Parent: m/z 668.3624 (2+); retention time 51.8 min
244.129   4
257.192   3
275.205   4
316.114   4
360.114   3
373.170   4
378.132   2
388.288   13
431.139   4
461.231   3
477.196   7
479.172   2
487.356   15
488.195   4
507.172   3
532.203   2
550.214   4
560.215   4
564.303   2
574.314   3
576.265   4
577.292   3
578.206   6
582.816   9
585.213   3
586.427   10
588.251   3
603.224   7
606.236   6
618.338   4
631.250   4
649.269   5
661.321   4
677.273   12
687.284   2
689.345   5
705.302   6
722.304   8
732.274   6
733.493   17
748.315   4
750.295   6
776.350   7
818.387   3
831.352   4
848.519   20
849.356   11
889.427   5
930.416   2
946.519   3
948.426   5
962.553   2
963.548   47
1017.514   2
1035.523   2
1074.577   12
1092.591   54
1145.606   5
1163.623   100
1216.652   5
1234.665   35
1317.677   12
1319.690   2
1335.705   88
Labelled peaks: 244.129 b3; 275.205 y2; 316.114 int. AEN[+0.9840]; 373.170 b4; 388.288 y3; 431.139 int. AEN[+0.9840]D; 477.196 int. N[+0.9840]DFV; 487.356 y4; 488.195 b5; 507.172 int. EN[+0.9840]DF; 585.213 b6-18; 586.427 y5; 603.224 b6; 732.274 b7-18; 733.493 y6; 750.295 b7; 831.352 b8-18; 848.519 y7; 849.356 b8; 930.416 b9-18; 946.519 y8-17; 948.426 b9; 963.548 y8; 1074.577 y9-18; 1092.591 y9; 1145.606 y10-18; 1163.623 y10; 1216.652 y11-18; 1234.665 y11; 1335.705 parent
Top candidate: TAAEN[+0.9840]DFVVLKK
Match confidence: firm
Not ruled out: n/a
Formula: C60H98N14O20
Precursor mass error: +1.5 ppm
Matched intensity: 77%
From protein: Keratin, type II cytoskeletal 4 (KRT4, P19013)
Precursor neutral mass: 1334.710 Da

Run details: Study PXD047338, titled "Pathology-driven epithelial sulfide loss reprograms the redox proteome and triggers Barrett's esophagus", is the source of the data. Sample origin: Homo sapiens. Sample details: material: esophageal biopsy. Proteolytic enzyme: trypsin. The experiment used timsTOF Pro 2 as its mass spectrometer.